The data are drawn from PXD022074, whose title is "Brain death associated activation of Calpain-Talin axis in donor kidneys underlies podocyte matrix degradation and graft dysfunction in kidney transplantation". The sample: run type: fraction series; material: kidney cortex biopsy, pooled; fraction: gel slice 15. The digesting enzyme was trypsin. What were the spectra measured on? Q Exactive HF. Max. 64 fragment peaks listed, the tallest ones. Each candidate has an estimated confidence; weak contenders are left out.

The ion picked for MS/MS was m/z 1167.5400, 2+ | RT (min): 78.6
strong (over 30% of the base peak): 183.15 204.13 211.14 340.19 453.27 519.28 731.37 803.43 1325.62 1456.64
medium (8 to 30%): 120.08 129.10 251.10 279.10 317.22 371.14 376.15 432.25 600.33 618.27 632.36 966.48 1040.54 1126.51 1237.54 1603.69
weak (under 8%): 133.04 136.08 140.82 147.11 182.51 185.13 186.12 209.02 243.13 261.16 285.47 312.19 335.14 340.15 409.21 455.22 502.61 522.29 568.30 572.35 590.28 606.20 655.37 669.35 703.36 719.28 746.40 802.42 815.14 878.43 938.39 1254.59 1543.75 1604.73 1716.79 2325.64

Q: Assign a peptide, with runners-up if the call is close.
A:
- DYPLELFMAQC(cam)YGNISDLGK (99%)

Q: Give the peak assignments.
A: 340.19 (int(PLE)); 211.14 (int(PL)); 519.28 (y5); 183.15 (int(PL-CO)); 453.27 (int(PLEL)); 1325.62 (y12); 1456.64 (y13); 204.13 (y2); 803.43 (y8); 731.37 (b6); 317.22 (y3); 1126.51 (y10); 376.15 (b3); 618.27 (b5); 129.10 (y1-H2O); 600.33 (int(PLELF)); 966.48 (y9); 1237.54 (y11-NH3); 632.36 (y6); 251.10 (a2); 279.10 (b2); 432.25 (y4); 120.08 (immonium F); 1254.59 (y11); 243.13 (int(LE)); 878.43 (b7); 147.11 (y1); 746.40 (y7); 1716.79 (y15); 261.16 (int(LF)); 136.08 (immonium Y); 186.12 (y2-H2O); 335.14 (int(YGN)); 703.36 (a6); 133.04 (immonium C(cam))

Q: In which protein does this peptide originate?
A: 2-oxoisovalerate dehydrogenase subunit alpha, mitochondrial (BCKDHA, P12694), residues 168 to 187.

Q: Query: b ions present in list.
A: b2, b3, b5, b6 and b7.